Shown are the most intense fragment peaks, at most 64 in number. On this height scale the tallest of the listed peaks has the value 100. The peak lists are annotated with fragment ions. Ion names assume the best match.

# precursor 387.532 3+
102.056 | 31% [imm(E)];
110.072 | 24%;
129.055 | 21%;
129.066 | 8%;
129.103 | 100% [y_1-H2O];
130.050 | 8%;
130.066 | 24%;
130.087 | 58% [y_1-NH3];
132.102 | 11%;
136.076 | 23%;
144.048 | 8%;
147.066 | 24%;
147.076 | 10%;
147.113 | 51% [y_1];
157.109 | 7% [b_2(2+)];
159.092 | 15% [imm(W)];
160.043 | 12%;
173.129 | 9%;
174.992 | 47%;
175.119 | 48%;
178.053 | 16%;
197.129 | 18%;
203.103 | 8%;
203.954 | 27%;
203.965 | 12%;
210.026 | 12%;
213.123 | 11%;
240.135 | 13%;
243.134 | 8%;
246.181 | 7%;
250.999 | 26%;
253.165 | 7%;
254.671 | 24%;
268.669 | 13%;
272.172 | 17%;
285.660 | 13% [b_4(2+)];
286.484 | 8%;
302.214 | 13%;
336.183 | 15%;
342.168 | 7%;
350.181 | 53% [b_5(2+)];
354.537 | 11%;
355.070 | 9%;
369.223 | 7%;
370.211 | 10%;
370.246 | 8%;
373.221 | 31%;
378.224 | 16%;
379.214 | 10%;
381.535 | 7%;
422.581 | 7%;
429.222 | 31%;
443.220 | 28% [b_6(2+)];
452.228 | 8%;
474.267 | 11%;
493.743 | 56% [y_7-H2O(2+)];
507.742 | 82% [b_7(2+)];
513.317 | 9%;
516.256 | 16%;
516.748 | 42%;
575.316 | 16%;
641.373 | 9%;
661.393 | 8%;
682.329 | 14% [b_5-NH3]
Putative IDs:
#1 RRQEEWEK | 95%
Intensity explained: 39%
Residues whose order the peaks leave open: Q3-E4

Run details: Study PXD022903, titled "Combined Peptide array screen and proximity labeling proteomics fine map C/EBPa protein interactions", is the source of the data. Organism: Homo sapiens. The sample: strain: NB4; material: cells; extract: neutravidin pulldown of biotinylated proteins; method: BioID, label-free DDA, Q Exactive HF-X. The digest was prepared with trypsin. Precursor fragmentation: HCD.